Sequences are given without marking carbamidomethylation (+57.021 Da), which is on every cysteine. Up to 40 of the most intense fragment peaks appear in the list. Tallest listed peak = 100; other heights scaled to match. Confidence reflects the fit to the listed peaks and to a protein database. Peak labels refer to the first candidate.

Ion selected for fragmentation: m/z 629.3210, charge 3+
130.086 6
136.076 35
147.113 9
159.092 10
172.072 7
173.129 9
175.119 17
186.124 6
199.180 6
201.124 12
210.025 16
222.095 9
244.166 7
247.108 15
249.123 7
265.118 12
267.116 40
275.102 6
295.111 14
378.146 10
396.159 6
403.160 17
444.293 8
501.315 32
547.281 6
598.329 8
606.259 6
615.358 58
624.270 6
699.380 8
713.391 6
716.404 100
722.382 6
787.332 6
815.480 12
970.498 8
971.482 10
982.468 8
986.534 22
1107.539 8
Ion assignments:
175.119  y1 +R
444.293  y4 +GLV
501.315  y5 +G
615.358  y6 +N
716.404  y7 +T
815.480  y8 +V
986.534  y10 +GN
295.111  b2 +MY
396.159  b3 +T
624.270  b5 +VE
787.332  b6 +Y
598.329  y6-NH3
699.380  y7-NH3
378.146  b3-H2O
606.259  b5-H2O
267.116  a2
172.072  int. GN
173.129  int. TV-CO
201.124  int. TV
247.108  int. YT-H2O
265.118  int. YT
136.076  imm(Y)
Matches:
1) MYTVEYLGNVTNGGLVR: 99%
Molecular formula: C83H132N22O26S
Theoretical neutral mass: 1884.9404 Da
Mass error: +0.4 ppm
Matched intensity: 75%
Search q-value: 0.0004
Protein's organism: Nematostella vectensis
Neutral mass: 1884.941 Da
Order taken from the database: M1-Y2, V4-E5, G8-N9, G14-V16

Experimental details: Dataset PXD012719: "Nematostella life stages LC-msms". Organism: Nematostella vectensis. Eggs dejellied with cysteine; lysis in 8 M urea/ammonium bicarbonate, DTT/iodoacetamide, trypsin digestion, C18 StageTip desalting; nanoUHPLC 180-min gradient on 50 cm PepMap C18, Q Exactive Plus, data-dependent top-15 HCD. Digested with trypsin. Peaks come from MaxQuant's processed lists, in which most multiply charged fragments are given as 1+.